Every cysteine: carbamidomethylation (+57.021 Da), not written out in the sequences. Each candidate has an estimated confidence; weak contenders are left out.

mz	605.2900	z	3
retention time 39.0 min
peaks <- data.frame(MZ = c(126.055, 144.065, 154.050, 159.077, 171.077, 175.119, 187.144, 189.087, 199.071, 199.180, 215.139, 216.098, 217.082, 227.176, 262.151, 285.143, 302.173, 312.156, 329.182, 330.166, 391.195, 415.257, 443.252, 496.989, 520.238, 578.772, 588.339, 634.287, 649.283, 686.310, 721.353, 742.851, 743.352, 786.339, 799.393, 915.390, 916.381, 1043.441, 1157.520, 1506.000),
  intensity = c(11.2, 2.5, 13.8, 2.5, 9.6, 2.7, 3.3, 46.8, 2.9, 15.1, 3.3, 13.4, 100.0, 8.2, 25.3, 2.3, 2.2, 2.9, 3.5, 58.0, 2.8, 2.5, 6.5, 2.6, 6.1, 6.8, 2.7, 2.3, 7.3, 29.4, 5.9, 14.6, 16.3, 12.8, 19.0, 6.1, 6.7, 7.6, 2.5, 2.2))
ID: SELLSQLQQ[Deamidated]HEEESR
Confidence in the match: fairly confident, 90%
Runners-up: SELLSQLQ[Deamidated]QHEEESR - doubtful, 5%
The doubt is over which residue is modified.
Mass error: -0.4 ppm; Backbone bonds with an ion: 12 of 14; Source protein: Small ribosomal subunit protein mS31 (MRPS31, Q92665); Precursor neutral mass: 1812.848 Da; Order not fixed by the main ion series: S1-E2, S5-Q6
Identified fragments, assuming the first: 175.119 y(1)+ | 262.151 y(2)+ | 391.195 y(3)+ | 520.238 y(4)+ | 649.283 y(5)+ | 786.339 y(6)+ | 915.390 y(7)+ | 1043.441 y(8)+ | 578.772 y(9)++ | 686.310 y(11)++ | 742.851 y(12)++ | 799.393 y(13)++ | 217.082 b(2)+ | 330.166 b(3)+ | 443.252 b(4)+ | 634.287 y(10)-NH3++ | 199.071 b(2)-H2O+ | 312.156 b(3)-H2O+ | 189.087 a(2)+ | 302.173 a(3)+ | 415.257 a(4)+ | 199.180 internal LL-CO | 216.098 internal SQ | 227.176 internal LL | 329.182 internal LSQ | 743.352 y(12)++ isotope

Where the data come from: Sample species: Homo sapiens. The peptides come from proteins digested with trypsin. Fragmented by HCD.